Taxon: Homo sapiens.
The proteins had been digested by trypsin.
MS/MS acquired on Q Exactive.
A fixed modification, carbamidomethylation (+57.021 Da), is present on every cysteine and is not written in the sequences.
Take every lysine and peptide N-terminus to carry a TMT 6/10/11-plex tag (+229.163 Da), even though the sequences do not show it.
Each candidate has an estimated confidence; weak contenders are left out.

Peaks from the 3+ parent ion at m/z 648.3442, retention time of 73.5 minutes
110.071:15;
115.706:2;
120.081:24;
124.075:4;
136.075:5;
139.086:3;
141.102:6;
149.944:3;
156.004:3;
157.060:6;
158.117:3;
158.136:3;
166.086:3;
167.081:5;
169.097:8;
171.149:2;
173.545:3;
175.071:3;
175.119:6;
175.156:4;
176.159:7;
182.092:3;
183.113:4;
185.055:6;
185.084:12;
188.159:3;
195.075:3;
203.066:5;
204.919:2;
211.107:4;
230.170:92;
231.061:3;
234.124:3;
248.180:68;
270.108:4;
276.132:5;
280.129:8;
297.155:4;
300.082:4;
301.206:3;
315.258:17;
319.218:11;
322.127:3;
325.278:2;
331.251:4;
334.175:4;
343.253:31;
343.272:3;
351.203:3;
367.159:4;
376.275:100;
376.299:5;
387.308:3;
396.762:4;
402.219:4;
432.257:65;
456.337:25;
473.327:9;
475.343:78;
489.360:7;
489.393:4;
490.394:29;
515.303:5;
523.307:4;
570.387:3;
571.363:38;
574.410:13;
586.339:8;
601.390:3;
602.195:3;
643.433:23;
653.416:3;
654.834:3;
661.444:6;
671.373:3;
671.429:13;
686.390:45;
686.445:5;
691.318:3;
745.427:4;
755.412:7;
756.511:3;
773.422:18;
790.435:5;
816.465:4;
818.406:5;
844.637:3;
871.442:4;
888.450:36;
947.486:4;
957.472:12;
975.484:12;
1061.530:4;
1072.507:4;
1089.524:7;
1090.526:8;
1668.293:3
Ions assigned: internal-DS-CO 175.071; internal-DS-H2O 185.055; internal-DS 203.066; tag ion 230.170; internal-DD 231.061; a1 315.258; b1 343.253; y1 376.275; b2 456.337; y2 475.343; b3 571.363; y3 574.410; y4-H3PO4 643.433; b4 686.390; a5 745.427; b5-H2O 755.412; y5-H3PO4 756.511; b5 773.422; b6 888.450; a7 947.486; b7-H2O 957.472; b7 975.484; a8 1061.530; b8 1089.524; b8 13C 1090.526
Match: IIDDSDSNLS[Phospho]VVK (confidence 0.50) / ILDDSDSNLS[Phospho]VVK (confidence 0.50)
Measured neutral mass: 1942.011 Da